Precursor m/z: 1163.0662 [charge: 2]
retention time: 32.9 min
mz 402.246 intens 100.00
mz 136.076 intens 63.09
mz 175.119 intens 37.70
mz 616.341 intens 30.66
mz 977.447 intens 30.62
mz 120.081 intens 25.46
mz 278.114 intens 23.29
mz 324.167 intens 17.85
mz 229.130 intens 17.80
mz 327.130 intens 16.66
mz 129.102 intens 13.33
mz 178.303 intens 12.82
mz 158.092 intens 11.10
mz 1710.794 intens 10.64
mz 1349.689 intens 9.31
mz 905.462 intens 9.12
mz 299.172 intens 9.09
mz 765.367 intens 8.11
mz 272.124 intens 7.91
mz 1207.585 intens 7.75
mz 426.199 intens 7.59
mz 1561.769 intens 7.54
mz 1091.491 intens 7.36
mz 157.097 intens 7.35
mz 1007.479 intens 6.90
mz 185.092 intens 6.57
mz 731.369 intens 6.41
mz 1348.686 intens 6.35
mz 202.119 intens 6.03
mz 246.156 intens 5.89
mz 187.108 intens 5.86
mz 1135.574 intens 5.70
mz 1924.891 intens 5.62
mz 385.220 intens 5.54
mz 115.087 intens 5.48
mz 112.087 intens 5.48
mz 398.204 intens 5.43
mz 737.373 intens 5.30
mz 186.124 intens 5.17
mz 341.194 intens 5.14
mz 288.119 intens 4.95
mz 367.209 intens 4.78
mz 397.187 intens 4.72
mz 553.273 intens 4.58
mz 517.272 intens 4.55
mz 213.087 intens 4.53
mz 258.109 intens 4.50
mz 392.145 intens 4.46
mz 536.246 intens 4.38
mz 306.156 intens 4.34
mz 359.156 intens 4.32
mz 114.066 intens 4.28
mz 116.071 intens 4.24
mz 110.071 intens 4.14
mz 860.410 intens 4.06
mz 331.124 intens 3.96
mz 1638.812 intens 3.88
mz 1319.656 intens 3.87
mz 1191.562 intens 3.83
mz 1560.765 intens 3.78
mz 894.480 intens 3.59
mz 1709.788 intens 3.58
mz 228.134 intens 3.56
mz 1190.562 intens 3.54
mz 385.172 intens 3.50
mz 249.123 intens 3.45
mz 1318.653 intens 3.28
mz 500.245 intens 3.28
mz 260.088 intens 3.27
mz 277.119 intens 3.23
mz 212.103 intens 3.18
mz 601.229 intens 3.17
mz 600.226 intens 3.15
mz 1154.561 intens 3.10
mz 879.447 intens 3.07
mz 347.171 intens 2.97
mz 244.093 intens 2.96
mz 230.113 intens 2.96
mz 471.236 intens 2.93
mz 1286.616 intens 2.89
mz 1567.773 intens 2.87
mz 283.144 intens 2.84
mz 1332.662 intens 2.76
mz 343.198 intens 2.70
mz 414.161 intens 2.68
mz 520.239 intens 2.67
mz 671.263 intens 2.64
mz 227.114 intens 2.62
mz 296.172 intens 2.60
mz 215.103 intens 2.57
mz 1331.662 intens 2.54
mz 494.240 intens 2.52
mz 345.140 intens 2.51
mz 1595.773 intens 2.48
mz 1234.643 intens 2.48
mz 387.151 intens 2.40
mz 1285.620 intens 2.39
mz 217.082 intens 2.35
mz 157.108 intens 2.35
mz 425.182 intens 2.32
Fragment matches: 175.119 = y1; 246.156 = y2; 402.246 = y4; 517.272 = y5; 616.341 = y6; 731.369 = y7; 860.410 = y8; 1007.479 = y9; 1135.574 = y10; 1234.643 = y11; 1348.686 = y12; 1560.765 = y14; 278.114 = b3; 425.182 = b4; 765.367 = b7; 977.447 = b9; 1091.491 = b10; 1190.562 = b11; 1318.653 = b12; 1709.788 = b15; 157.108 = y1-H2O; 158.092 = y1-NH3; 229.130 = y2-NH3; 385.220 = y4-NH3; 500.245 = y5-NH3; 1331.662 = y12-NH3; 397.187 = a4; 737.373 = a7; 1154.561 = prec-NH3++; 129.102 = internal GV-CO; 157.097 = internal GV; 185.092 = internal PS; 187.108 = internal DV-CO; 213.087 = internal PD; 215.103 = internal DV; 228.134 = internal GVA; 249.123 = internal FE-CO; 272.124 = internal VDG; 277.119 = internal FE; 327.130 = internal PDN; 341.194 = internal PSR; 387.151 = internal DVDG; 392.145 = internal FED; 426.199 = internal PDNV; 520.239 = internal KFED; 553.273 = internal PSRPD; 112.087 = imm R-NH3; 120.081 = imm F; 136.076 = imm Y; 1191.562 = b11 M+1; 1319.656 = b12 M+1; 1332.662 = y12-NH3 M+1; 1349.689 = y12 M+1
First choice: GGYFPSRPDNVKFEDVDGVAR
Confidence in the match: 0.99
Modified residues: none; Chemical formula: C103H153N29O33; Precursor mass error: -0.3 ppm; Bond coverage: 14 of 20; Taxon: Scylla paramamosain; Observed mass: 2324.118 Da; Cleavage: one end was not made by the enzyme; Residues the ladder does not order: G1-Y3, P5-R7, P8-D9, G18-V19

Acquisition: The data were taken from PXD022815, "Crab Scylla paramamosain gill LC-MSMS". Biological source: Scylla paramamosain. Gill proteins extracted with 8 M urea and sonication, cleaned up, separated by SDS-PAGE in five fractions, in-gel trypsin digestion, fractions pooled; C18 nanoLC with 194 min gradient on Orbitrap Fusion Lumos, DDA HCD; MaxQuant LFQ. Protease used: trypsin. MS2 spectra: HCD, acquired on Orbitrap Fusion Lumos.